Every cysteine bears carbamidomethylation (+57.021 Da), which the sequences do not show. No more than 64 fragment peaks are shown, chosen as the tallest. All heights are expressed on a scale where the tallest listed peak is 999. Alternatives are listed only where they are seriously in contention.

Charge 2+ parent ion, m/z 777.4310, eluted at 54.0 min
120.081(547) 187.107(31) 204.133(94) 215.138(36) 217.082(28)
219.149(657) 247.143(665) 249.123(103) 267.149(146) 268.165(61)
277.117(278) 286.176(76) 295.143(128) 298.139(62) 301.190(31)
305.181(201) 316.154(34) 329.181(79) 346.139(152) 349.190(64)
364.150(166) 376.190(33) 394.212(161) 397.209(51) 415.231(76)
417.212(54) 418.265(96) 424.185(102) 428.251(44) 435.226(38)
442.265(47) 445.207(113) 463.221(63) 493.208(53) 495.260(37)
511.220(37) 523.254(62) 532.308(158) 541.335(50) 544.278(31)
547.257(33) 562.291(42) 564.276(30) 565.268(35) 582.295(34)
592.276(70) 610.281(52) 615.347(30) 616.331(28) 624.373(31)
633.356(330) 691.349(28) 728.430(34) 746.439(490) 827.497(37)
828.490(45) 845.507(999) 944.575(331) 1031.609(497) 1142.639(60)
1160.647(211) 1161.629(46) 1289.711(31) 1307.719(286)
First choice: VFFESVVLTNLTGK
Chance of being right: 99%
Formula: C73H116N16O21
Error: -1.7 ppm
Intensity explained: 89%
Interpreted peaks:
mz,ion
120.081,imm(F)
187.107,y2-NH3
204.133,y2
215.138,int LT
217.082,int ES
219.149,a2
247.143,b2
249.123,int FE-CO
267.149,int FF-CO
268.165,int SVV-H2O
277.117,int FE
286.176,int SVV
295.143,int FF
305.181,y3
329.181,int LTN
346.139,int FES-H2O
364.150,int FES
394.212,b3
418.265,y4
424.185,int FFE
428.251,int VLTN
442.265,int LTNL
463.221,int FESV
495.260,a4
511.220,int FFES
523.254,b4
532.308,y5
582.295,a5
592.276,b5-H2O
610.281,b5
615.347,y6-H2O
616.331,y6-NH3
633.356,y6
691.349,b6-H2O
728.430,y7-H2O
746.439,y7
827.497,y8-H2O
845.507,y8
944.575,y9
1031.609,y10
1142.639,y11-H2O
1160.647,y11
1289.711,y12-H2O
1307.719,y12

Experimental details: Precursor fragmentation: HCD. Source: synthetic peptides.